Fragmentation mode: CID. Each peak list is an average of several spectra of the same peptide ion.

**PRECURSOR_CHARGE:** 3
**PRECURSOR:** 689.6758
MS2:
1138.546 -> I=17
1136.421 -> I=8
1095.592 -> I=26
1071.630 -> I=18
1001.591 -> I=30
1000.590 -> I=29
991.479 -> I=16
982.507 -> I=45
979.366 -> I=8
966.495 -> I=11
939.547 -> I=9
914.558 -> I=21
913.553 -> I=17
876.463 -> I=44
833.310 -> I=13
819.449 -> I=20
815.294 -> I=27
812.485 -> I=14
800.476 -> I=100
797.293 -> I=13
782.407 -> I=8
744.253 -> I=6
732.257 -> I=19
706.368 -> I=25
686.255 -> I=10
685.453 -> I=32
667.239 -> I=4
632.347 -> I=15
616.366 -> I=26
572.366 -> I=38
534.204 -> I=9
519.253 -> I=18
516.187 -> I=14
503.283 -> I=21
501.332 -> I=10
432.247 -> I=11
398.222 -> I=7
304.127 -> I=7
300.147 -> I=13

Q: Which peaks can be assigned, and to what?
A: int. DLA (300.147); y5 (501.332); b5 (516.187); y6 (572.366); y7 (685.453); b7 (732.257); y8 (800.476); b8-18 (815.294); b8 (833.310); y9 (913.553); y10 (1000.590); y10 iso1 (1001.591); y11 (1071.630); b11-18 (1136.421)

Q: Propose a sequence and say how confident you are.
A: AEEDAESTYASIDLAAAIVK
How sure: near certain, 99%
Close rivals: none

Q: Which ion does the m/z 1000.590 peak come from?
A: m/z 1000.590 is identified as y10, representing the last 10 residues (SIDLAAAIVK), charge 1+.